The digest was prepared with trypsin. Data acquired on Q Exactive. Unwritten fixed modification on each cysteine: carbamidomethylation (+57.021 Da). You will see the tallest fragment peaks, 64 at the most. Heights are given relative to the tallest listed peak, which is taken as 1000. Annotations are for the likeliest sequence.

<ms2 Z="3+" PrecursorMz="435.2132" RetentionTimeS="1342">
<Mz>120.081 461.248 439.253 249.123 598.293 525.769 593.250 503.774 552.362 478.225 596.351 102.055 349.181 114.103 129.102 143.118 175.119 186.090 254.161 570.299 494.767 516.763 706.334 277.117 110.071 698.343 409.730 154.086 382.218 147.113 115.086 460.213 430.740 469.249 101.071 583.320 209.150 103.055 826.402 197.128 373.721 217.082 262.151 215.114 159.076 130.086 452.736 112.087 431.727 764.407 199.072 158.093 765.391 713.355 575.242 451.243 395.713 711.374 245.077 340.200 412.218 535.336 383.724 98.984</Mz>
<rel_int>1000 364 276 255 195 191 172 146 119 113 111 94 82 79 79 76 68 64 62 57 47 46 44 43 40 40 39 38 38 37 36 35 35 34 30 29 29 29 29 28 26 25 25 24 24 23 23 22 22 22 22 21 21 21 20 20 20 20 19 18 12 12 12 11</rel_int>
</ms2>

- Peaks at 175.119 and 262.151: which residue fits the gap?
  The spacing comes out at 87.032. That corresponds to serine (S), residue mass 87.032.

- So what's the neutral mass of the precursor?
  Using (m/z − 1.00728) × 3, the mass is 1302.618 Da.

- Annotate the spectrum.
  y1 +R 175.12
y2 +S 262.15
y3 +S 349.18
y4 +E 478.23
y5 +D 593.25
y6 +L 706.33
b2 +RP 254.16
b3 +Q 382.22
b4 +S 469.25
b5 +E 598.29
b6 +L 711.37
b7 +D 826.40
y1-NH3 158.09
y4-H2O 460.21
y5-H2O 575.24
b4-H2O 451.24
a5 570.30
immonium Q 101.07
immonium E 102.06
immonium R-NH3 112.09

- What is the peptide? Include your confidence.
  RPQSELDESSR, 0.99

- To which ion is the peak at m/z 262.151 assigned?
  Ion: y2. m/z: 262.151. Corresponds to the last 2 residues (SR), charge 1+.

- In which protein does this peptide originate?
  Methyltransferase type 11 (RAM_08200, A0A9R0NT32), residues 209 to 219.

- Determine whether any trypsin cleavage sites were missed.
  No site was missed.

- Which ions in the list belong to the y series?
  y1, y2, y3, y4, y5 and y6.